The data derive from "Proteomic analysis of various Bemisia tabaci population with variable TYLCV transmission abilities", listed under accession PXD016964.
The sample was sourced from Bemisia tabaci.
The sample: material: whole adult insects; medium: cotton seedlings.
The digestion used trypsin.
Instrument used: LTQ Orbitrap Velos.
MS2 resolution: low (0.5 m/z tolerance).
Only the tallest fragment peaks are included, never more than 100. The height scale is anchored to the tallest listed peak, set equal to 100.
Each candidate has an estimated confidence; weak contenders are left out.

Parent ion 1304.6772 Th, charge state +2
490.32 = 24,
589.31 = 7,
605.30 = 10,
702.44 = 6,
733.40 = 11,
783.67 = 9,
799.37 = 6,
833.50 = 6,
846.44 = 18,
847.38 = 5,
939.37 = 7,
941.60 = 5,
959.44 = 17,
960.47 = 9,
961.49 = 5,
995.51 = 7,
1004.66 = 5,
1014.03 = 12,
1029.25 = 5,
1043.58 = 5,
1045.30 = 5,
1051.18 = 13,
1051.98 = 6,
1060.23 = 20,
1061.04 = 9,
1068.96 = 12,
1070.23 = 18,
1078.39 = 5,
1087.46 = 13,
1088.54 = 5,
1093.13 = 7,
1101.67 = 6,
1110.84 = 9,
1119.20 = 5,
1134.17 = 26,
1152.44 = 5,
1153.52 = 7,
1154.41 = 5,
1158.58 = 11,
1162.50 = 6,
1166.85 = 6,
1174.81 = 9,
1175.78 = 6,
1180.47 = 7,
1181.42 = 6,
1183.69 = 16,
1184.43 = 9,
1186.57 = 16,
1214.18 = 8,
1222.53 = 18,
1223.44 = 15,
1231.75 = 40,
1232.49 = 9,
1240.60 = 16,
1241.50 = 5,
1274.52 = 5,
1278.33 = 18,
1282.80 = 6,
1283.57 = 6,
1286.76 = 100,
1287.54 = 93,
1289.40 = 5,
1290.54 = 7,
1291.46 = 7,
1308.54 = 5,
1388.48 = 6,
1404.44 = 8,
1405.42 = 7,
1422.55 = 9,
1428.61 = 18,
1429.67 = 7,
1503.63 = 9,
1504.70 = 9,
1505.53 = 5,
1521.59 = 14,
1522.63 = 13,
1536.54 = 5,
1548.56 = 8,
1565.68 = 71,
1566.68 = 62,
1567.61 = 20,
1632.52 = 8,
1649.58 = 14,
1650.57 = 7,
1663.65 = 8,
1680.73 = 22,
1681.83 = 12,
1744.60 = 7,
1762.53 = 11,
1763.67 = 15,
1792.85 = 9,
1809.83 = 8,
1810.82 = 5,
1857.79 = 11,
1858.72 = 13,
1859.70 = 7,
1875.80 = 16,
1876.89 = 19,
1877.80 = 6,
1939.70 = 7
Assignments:
605.30,y5
846.44,y7 +LQ
959.44,y8 +L
1087.46,y9 +Q
1186.57,y10 +V
1428.61,y12 +KN
1565.68,y13 +H
1680.73,y14 +D
1809.83,y15 +E
1134.17,y19^2
1183.69,y20^2 +V
799.37,b7
1180.47,b10 +EDH
1308.54,b11 +K
1422.55,b12 +N
1521.59,b13 +V
1649.58,b14 +Q
1875.80,b16 +LL
1231.75,b21^2
1283.57,y11-NH3
1663.65,y14-NH3
1792.85,y15-NH3
1162.50,b10-H2O
1290.54,b11-H2O
1404.44,b12-H2O
1503.63,b13-H2O
1857.79,b16-H2O
1152.44,a10
847.38,y7+i
960.47,y8+i
1088.54,y9+i
1181.42,b10+i
1429.67,y12+i
1522.63,b13+i
1566.68,y13+i
1650.57,b14+i
1681.83,y14+i
1810.82,y15+i
1858.72,b16-H2O+i
1876.89,b16+i
Suggested sequence: EIVIQSEEDHKNVQLLQDTLEK
How sure: very high
Lower-ranked matches: none found
Monoisotopic mass: 2607.3392 Da; Precursor error: +0.3 ppm; Explained intensity: 45%; Bonds covered: 14 of 21; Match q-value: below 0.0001; Source protein: Myosin tail domain-containing protein (BEMITA_LOCUS10627, A0A9P0ADE7); Residues: 529-550; Species: Bemisia tabaci